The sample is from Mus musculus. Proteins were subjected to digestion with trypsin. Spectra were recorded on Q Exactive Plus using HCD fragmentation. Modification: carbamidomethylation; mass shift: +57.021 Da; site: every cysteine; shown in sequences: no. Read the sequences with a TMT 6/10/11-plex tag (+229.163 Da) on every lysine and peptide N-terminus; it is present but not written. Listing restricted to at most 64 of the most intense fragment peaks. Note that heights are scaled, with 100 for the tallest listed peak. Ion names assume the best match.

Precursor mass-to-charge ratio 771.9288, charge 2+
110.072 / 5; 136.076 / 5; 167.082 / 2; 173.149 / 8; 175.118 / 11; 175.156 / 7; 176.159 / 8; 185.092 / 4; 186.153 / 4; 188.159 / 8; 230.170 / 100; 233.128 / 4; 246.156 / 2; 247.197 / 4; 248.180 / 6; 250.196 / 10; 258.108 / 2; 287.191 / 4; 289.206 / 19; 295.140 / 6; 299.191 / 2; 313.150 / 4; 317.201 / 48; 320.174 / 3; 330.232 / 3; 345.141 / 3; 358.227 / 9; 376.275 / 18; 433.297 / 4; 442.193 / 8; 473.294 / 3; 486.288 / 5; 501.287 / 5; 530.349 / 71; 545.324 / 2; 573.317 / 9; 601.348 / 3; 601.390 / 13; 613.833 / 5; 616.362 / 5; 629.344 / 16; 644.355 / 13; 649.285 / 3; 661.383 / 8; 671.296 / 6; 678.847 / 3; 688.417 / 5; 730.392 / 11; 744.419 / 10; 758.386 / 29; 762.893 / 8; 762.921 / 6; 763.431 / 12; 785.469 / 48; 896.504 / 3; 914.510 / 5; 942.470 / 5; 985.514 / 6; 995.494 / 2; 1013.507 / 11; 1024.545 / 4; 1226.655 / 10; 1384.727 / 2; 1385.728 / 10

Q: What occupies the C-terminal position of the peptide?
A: Lysine, i.e. K.

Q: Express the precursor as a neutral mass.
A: By the relation M = (m/z − 1.00728) × 2, M is 1541.843 Da.

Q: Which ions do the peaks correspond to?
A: 167.082 [int(PS-H2O)], 185.092 [int(PS)], 230.170 [whole tag], 258.108 [int(QE)], 289.206 [a1], 295.140 [int(PSQ-H2O)], 313.150 [int(PSQ)], 317.201 [b1], 345.141 [int(SQE)], 376.275 [y1], 433.297 [y2], 442.193 [int(PSQE)], 473.294 [a3], 501.287 [b3], 530.349 [y3], 601.348 [a4], 601.390 [y4], 613.833 [y10 2+], 629.344 [b4], 688.417 [y5], 730.392 [a5], 758.386 [b5], 762.921 [parent-H2O 2+], 785.469 [y6], 896.504 [y7-H2O], 914.510 [y7], 942.470 [b7], 985.514 [a8], 995.494 [b8-H2O], 1013.507 [b8], 1226.655 [y10]

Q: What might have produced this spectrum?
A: SPSQEPSAPGK (secure)

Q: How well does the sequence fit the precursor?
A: Theory gives m/z 771.9300; the error is then -1.6 ppm.

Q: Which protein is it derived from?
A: Eukaryotic translation initiation factor 3 subunit B (Eif3b, Q8JZQ9), residues 88 to 98.

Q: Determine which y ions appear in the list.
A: y1, y2, y3, y4, y5, y6, y7 and y10.